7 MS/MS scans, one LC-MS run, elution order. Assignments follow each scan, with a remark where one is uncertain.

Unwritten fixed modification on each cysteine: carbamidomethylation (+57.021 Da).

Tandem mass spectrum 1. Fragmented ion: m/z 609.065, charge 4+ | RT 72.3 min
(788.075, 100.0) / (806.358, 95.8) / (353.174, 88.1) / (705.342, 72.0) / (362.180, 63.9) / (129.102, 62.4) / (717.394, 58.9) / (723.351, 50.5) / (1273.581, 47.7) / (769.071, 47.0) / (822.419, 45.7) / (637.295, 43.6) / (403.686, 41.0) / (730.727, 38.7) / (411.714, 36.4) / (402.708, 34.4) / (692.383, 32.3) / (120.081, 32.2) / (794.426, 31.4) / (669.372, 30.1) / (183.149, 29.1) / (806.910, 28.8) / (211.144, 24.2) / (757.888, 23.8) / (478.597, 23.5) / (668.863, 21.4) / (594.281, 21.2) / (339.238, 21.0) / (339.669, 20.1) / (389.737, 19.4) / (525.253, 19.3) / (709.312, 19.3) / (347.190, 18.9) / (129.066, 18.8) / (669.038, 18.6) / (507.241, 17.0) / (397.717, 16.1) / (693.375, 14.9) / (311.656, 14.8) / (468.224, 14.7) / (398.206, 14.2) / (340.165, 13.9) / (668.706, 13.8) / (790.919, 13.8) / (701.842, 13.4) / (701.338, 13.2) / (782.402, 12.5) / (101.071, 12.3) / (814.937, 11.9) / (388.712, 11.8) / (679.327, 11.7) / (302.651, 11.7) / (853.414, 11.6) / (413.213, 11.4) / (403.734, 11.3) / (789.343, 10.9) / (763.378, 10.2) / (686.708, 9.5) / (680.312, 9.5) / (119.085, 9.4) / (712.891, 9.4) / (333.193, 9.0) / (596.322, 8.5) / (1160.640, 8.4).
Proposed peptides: {"HRSGSPTVPIKPPCIPN(+0.98)GKENF": "strong, 85%"}
Identified fragments: 806.36 -> y7, 353.17 -> b7-H2O++, 705.34 -> b7-H2O, 362.18 -> b7++, 723.35 -> b7, 1273.58 -> y11, 822.42 -> b8, 637.30 -> y11++, 403.69 -> y7++, 411.71 -> b8++, 402.71 -> b8-H2O++, 120.08 -> imm F, 794.43 -> a8, 669.37 -> b13-NH3++, 183.15 -> int. PI-CO, 211.14 -> int. PI, 757.89 -> b14++, 594.28 -> y5, 339.24 -> int. PIK, 525.25 -> b5, 709.31 -> y6, 507.24 -> b5-H2O, 693.38 -> int. PIKPPC, 311.66 -> b6++, 468.22 -> int. PPCI, 701.84 -> y12++ iso1, 701.34 -> y12++, 302.65 -> b6-H2O++, 789.34 -> y7-NH3, 1160.64 -> b11

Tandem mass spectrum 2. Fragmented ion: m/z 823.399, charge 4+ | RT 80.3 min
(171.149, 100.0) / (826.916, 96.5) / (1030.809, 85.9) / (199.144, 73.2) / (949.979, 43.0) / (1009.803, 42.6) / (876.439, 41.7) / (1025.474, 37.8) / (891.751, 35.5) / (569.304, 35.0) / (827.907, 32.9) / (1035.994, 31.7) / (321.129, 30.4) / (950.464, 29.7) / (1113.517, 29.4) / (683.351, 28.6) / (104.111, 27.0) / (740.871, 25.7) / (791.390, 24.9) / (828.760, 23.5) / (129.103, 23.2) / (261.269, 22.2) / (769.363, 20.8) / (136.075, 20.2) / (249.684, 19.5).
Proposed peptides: {"VVTGNM(+15.99)GSNDKVGDFVATDLDTGRPSTTVRY selected as M+2": "moderate, 75%", "VVTGN(+0.98)M(+15.99)GSNDKVGDFVATDLDTGRPSTTVRY selected as M+1": "very weak, 5%", "VVTGNM(+15.99)GSN(+0.98)DKVGDFVATDLDTGRPSTTVRY selected as M+1": "very weak, 5%"}
Identified fragments (first sequence): 171.15 -> a2, 826.92 -> y15++, 1030.81 -> y29+++, 199.14 -> b2, 949.98 -> y17++, 876.44 -> y16++, 569.30 -> y10++, 1035.99 -> y19++, 683.35 -> y12++, 740.87 -> y13++, 791.39 -> y14++, 769.36 -> b15++, 136.08 -> imm Y

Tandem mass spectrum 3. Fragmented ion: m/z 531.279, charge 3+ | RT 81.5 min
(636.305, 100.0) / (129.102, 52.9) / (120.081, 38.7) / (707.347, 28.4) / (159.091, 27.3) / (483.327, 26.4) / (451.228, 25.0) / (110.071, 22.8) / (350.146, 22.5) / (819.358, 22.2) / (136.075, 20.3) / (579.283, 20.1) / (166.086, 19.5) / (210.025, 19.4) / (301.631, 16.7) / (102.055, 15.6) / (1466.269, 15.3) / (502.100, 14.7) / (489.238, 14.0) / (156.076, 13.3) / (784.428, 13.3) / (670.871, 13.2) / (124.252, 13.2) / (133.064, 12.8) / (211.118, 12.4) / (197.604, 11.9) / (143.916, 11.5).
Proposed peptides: {"KLQIWDTAGQERF": "moderate, 75%", "KIQLWDTAGQERF": "very weak, 10%", "KLQLWDTAGQERF": "very weak, 10%"}
Identified fragments (first sequence): 636.31 -> y5, 120.08 -> imm F, 707.35 -> y6, 159.09 -> imm W, 483.33 -> b4, 451.23 -> y3, 579.28 -> y4, 166.09 -> y1, 102.06 -> imm E, 784.43 -> b6

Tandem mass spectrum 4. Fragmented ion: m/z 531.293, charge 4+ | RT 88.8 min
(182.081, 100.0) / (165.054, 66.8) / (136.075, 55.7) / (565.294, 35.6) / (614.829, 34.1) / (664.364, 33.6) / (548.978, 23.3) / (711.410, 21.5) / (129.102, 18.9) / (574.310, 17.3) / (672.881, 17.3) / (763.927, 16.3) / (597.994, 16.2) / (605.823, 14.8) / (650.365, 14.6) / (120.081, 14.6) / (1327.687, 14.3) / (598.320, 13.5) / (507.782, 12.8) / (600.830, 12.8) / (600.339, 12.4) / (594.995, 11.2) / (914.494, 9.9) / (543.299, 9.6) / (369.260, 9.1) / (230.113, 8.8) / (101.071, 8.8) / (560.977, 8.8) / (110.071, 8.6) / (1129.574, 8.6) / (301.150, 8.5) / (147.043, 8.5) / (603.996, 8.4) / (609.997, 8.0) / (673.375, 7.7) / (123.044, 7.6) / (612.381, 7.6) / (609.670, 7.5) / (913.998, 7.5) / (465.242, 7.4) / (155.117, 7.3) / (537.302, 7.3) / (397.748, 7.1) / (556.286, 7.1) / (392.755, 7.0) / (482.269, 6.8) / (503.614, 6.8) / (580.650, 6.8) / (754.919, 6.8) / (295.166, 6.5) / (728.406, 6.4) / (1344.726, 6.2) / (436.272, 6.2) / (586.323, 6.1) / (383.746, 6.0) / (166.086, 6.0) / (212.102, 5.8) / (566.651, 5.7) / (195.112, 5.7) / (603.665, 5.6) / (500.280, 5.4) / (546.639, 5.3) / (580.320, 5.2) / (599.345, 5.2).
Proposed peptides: {"RIVKDSLSDDVVKATQAIY selected as M+1": "very strong, 98%"}
Identified fragments: 182.08 -> y1, 136.08 -> imm Y, 565.29 -> b10++, 614.83 -> b11++, 664.36 -> b12++, 763.93 -> b14++, 605.82 -> b11-H2O++, 507.78 -> b9++, 914.49 -> b17++ iso1, 543.30 -> b15+++, 369.26 -> b3, 230.11 -> int. TQ, 101.07 -> imm Q, 1129.57 -> b10, 301.15 -> int. ATQ, 612.38 -> b5, 609.67 -> b17+++, 914.00 -> b17++, 397.75 -> b7-H2O++, 556.29 -> b10-H2O++, 754.92 -> b14-H2O++, 295.17 -> y2, 728.41 -> b13++, 212.10 -> int. TQ-H2O

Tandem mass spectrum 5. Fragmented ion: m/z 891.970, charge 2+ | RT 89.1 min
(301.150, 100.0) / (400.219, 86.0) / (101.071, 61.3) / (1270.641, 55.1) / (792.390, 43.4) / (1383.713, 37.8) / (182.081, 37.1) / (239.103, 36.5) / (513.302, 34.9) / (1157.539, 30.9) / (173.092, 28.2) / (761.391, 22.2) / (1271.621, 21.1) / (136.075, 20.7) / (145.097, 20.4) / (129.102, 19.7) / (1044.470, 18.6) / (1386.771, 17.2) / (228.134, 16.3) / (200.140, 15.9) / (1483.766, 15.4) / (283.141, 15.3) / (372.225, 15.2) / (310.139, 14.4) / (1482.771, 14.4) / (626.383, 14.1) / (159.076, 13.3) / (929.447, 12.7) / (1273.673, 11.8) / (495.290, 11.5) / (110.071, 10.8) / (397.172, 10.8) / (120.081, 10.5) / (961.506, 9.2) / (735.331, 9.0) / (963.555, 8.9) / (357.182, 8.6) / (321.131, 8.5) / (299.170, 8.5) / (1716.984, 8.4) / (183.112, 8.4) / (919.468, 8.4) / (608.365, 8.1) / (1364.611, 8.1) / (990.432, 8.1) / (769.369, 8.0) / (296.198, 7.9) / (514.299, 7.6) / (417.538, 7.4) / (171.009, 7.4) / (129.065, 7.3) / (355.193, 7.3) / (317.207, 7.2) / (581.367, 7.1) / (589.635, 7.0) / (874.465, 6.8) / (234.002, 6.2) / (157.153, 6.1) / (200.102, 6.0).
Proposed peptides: {"TAQVIILN(+0.98)HPGQISAGY": "very strong, 99%"}
Identified fragments: 301.15 -> b3, 400.22 -> b4, 101.07 -> imm Q, 1270.64 -> y12, 792.39 -> y8, 1383.71 -> y13, 182.08 -> y1, 239.10 -> y2, 513.30 -> b5, 173.09 -> b2, 136.08 -> imm Y, 145.10 -> a2, 1044.47 -> y10, 1386.77 -> b13, 228.13 -> int. QV, 200.14 -> int. QV-CO, 1483.77 -> y14 iso1, 283.14 -> b3-H2O, 372.23 -> a4, 310.14 -> y3, 1482.77 -> y14, 626.38 -> b6, 159.08 -> int. SA, 929.45 -> y9, 1273.67 -> b12, 495.29 -> b5-H2O, 110.07 -> imm H, 397.17 -> y4, 299.17 -> int. AQV, 129.07 -> int. AG, 200.10 -> int. AQ

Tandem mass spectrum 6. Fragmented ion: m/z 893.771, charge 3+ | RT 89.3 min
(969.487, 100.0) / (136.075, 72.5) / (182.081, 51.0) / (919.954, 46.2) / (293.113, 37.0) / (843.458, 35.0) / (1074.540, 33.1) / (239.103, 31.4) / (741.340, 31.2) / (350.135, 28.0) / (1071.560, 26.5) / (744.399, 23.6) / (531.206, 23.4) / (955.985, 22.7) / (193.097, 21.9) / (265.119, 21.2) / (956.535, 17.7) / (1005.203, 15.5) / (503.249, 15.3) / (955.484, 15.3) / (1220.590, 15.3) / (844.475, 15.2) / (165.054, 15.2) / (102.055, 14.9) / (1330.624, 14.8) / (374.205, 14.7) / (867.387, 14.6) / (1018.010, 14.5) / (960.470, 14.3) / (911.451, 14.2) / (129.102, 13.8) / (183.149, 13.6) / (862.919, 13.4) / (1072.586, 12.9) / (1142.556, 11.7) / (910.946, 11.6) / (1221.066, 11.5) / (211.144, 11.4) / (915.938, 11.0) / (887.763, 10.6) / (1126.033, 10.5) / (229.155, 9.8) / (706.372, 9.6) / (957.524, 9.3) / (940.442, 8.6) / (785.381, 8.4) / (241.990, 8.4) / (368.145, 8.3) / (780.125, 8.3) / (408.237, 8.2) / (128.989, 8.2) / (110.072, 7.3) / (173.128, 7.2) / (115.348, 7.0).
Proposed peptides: {"ASGRTTGIVLDSGDGVTHNVPIYEGY selected as M+1": "strong, 90%"}
Identified fragments: 969.49 -> b20++, 136.08 -> imm Y, 182.08 -> y1, 919.95 -> b19++, 293.11 -> int. YE, 843.46 -> b9, 1074.54 -> b22++, 239.10 -> y2, 741.34 -> y6, 350.14 -> y3-H2O, 1071.56 -> b11, 744.40 -> b8, 531.21 -> y4, 265.12 -> int. YE-CO, 956.54 -> b10, 503.25 -> int. PIYE, 1220.59 -> b24++, 102.06 -> imm E, 1330.62 -> y12-H2O, 374.21 -> int. PIY, 1018.01 -> b21++, 960.47 -> b20-H2O++, 911.45 -> b19-NH3++, 183.15 -> int. PI-CO, 862.92 -> b18++, 910.95 -> b19-H2O++, 211.14 -> int. PI, 887.76 -> precursor-NH3+++, 785.38 -> b17-H2O++, 368.15 -> y3, 110.07 -> imm H

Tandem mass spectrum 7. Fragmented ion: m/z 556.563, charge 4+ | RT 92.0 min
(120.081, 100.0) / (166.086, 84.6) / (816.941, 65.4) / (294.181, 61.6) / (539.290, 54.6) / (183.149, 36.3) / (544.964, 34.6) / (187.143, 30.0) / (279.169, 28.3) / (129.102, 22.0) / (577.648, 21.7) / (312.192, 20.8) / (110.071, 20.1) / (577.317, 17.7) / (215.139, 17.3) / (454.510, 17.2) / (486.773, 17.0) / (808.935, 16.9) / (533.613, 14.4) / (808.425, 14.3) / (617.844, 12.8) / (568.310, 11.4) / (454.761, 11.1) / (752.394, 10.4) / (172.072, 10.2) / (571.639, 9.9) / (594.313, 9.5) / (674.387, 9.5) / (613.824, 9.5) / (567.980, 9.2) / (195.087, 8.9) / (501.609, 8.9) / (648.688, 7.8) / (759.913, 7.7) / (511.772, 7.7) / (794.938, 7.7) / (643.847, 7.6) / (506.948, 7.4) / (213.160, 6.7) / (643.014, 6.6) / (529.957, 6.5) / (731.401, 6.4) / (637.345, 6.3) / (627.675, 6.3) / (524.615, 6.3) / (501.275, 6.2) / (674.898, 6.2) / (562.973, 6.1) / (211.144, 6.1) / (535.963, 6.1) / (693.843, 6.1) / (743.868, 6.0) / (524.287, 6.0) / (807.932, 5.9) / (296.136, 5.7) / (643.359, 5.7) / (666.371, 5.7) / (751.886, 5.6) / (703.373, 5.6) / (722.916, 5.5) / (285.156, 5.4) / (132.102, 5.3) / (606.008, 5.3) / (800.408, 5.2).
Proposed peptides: {"HGTVKAENGKLVINGNPITIF selected as M+1": "very strong, 99%"}
Identified fragments: 120.08 -> imm F, 166.09 -> y1, 816.94 -> b16++, 294.18 -> int. PIT-H2O, 183.15 -> int. PI-CO, 544.96 -> b16+++, 187.14 -> int. IT-CO, 279.17 -> y2, 577.65 -> b17+++ iso1, 312.19 -> int. PIT, 110.07 -> imm H, 577.32 -> b17+++, 215.14 -> int. IT, 808.43 -> b16-NH3++, 617.84 -> b12++, 568.31 -> b11++, 172.07 -> int. NG, 674.39 -> b13++, 195.09 -> b2, 648.69 -> b19+++, 759.91 -> b15++, 511.77 -> b10++, 506.95 -> b15+++, 213.16 -> int. LV, 731.40 -> b14++, 211.14 -> int. PI, 807.93 -> b16-H2O++, 296.14 -> b3, 285.16 -> int. ING

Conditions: In terms of species, the sample is from Homo sapiens. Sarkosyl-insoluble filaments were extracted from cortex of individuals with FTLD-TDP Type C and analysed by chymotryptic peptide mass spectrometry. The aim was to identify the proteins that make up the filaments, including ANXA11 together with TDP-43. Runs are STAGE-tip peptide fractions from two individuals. For digestion, chymotrypsin was used. Peptides were fragmented with HCD and the spectra were recorded on Q Exactive Plus.